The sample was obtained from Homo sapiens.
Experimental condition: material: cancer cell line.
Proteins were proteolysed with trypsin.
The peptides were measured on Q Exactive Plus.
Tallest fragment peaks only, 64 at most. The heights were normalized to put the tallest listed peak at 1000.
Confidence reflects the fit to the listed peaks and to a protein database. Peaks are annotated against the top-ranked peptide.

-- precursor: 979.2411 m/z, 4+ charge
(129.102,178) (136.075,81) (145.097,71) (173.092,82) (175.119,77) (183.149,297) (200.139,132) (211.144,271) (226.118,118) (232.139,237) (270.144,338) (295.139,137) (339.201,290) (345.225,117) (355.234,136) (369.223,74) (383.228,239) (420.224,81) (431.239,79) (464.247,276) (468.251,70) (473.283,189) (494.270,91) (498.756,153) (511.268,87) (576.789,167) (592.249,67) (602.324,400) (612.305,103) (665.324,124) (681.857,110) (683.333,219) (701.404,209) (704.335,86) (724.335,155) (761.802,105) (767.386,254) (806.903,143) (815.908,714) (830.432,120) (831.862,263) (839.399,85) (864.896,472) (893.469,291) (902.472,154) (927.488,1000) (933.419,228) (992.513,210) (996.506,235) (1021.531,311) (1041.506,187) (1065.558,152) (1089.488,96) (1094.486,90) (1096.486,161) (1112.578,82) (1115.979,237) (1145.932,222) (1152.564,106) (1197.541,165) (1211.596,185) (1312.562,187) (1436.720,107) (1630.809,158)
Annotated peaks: 175.12 -> y1, 232.14 -> y2, 345.23 -> y3, 473.28 -> y4, 602.32 -> y5, 830.43 -> y7, 927.49 -> y8, 464.25 -> y8++, 1094.49 -> y9, 864.90 -> y15++, 1041.51 -> y19++, 173.09 -> b2, 270.14 -> b3, 383.23 -> b4, 1065.56 -> b11, 996.51 -> y9-H3PO4, 498.76 -> y9-H3PO4++, 1211.60 -> y11-H3PO4, 1436.72 -> y13-H3PO4, 767.39 -> y14-H3PO4++, 1630.81 -> y15-H3PO4, 815.91 -> y15-H3PO4++, 992.51 -> y19-H3PO4++, 145.10 -> a2, 355.23 -> a4, 183.15 -> int(PL-CO), 211.14 -> int(PL), 226.12 -> int(PQ), 339.20 -> int(PLQ), 420.22 -> int(PPPQ)
Interpretation: TAPLPPASQTTPLQMALNGKPAPPPQSQS(+79.97)PEVEQLGR (confidence 99%)
Elemental formula: C167H274N47O57PS
Monoisotopic mass: 3912.9445 Da
Matched intensity: 59%
Backbone bonds with an ion: 14 of 36
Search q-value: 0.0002
Order not shown by the fragments: T1-A2, P5-T11, P12-N18, G19-A22, P23-Q28, E31-V32